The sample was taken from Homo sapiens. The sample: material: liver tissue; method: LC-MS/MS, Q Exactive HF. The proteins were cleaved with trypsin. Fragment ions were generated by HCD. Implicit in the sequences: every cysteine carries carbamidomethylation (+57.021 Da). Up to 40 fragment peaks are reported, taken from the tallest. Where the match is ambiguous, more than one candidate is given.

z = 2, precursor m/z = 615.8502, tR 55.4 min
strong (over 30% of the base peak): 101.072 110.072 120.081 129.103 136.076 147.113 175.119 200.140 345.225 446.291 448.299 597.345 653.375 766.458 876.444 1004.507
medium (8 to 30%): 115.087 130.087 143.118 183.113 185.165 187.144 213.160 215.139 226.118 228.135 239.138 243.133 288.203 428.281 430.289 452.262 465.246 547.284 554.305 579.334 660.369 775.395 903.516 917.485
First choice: [Acetyl]-ITAHLVHELR (almost certain, 99%)
Error: -1.8 ppm
Explained intensity: 26%
Bond coverage: 6 of 9
Protein match: 3-ketoacyl-CoA thiolase, mitochondrial (ACAA2, P42765)
Protein positions: 361-370
Organism: Homo sapiens
Measured neutral mass: 1229.686 Da
Stretches of unproven order: I1-A3, H7-E8
Fragment matches:
m/z 110.072: imm(H)
m/z 175.119: y(1)
m/z 766.458: y(6)
m/z 653.375: y(5)
m/z 288.203: y(2)
m/z 903.516: y(7)
m/z 554.305: y(4)
m/z 465.246: b(4)
m/z 452.262: y(7)++
m/z 239.138: b(2)-H2O